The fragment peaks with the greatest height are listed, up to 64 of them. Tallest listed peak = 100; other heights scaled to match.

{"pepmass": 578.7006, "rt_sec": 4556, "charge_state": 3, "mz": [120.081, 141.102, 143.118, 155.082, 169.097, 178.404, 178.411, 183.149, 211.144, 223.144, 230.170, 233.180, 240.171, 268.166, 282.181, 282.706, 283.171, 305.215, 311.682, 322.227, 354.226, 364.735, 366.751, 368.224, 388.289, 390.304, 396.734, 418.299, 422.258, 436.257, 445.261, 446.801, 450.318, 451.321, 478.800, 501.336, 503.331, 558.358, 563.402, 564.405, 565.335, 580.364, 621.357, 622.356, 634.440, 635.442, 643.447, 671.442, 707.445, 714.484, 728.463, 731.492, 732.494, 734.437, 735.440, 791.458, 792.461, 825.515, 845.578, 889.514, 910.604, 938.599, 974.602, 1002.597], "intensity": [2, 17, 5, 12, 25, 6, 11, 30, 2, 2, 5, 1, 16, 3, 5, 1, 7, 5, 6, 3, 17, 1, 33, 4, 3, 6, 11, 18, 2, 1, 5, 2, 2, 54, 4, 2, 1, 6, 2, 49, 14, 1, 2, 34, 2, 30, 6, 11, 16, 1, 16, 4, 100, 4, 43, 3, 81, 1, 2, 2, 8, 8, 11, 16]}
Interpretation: (tmtpro)-IM(ox)GIGPIPAIK(tmtpro)
Posterior probability: 99%
Monoisotopic mass: 1733.0770 Da
Bond coverage: 10 of 10
Protein: Acetyl-CoA acetyltransferase, cytosolic (ACAT2, Q9BWD1)
Order not fixed by the main ion series: none
Ion assignments: [(732.494, "y4"), (792.461, "b5"), (451.321, "y1"), (564.405, "y2"), (735.440, "b4"), (622.356, "b3"), (366.751, "y4^2+"), (183.149, "int. PI-CO"), (635.442, "y3"), (169.097, "int. PA"), (418.299, "b1"), (141.102, "int. PA-CO"), (707.445, "a4"), (1002.597, "b7"), (728.463, "b5-CH4SO"), (565.335, "b2"), (155.082, "int. GP"), (974.602, "a7"), (671.442, "b4-CH4SO"), (938.599, "b7-CH4SO"), (390.304, "a1"), (558.358, "b3-CH4SO"), (282.181, "int. IPA"), (305.215, "whole tag"), (268.166, "int. IGP"), (501.336, "b2-CH4SO"), (211.144, "int. PI"), (845.578, "y5"), (889.514, "b6"), (825.515, "b6-CH4SO"), (714.484, "y4-H2O"), (282.706, "y2^2+")]

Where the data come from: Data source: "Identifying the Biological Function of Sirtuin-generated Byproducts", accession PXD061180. The sample was obtained from Homo sapiens. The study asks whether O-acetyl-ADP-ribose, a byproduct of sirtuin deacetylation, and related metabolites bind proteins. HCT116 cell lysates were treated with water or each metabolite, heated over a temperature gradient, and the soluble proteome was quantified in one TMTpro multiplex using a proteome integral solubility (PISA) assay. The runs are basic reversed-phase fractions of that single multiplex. Sample details: strain: HCT116; material: cell lysate; extract: soluble fraction after 48-58 °C heat gradient; multiplexed treatments: water control, O-acetyl-ADP-ribose, ADP-ribose, nicotinamide, NAD, AMP (1 mM each). The peptides come from proteins digested with trypsin. MS2 spectra: HCD, acquired on Orbitrap Fusion Lumos.